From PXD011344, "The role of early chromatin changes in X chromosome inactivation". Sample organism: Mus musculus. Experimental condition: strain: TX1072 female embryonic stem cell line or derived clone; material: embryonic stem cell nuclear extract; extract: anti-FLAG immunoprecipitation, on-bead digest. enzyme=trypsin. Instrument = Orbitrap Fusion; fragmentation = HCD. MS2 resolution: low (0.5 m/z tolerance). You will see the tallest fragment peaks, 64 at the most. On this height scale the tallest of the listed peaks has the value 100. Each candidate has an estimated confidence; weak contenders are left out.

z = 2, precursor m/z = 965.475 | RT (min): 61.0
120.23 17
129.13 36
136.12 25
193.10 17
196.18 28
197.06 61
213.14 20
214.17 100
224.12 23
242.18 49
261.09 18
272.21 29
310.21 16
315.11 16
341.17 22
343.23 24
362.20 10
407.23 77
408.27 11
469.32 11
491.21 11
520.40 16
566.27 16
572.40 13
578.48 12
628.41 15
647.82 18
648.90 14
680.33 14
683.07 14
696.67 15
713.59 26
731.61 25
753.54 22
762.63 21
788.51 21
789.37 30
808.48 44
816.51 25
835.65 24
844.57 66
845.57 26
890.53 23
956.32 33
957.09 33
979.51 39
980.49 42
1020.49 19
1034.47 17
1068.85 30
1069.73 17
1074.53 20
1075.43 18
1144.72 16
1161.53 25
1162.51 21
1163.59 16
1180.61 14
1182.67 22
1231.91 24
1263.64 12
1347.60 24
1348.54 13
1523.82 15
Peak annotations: {"120.23": "imm F", "129.13": "y1-H2O", "136.12": "imm Y", "310.21": "y2", "315.11": "b3", "407.23": "y3", "408.27": "y3 M+1", "469.32": "b5", "520.40": "y4", "566.27": "b6", "683.07": "y12²⁺", "731.61": "y13²⁺", "762.63": "b15²⁺ or y6-H2O", "808.48": "y15²⁺", "956.32": "prec-H2O²⁺", "1263.64": "b13", "1347.60": "y12-NH3", "1348.54": "y12-NH3 M+1", "1523.82": "b15"}
Candidate: KGEPGPPDCDGPLFLPYK (90%)
Intensity explained: 28%
Bond coverage: 7 of 17
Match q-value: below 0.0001
Source protein: Ribosome-binding protein 1 (Rrbp1, Q99PL5)
Protein positions: 837-854
Protein's organism: Mus musculus
Neutral mass: 1928.935 Da
Residues the ladder does not order: K1-E3, P4-G5, P7-L13, Y17-K18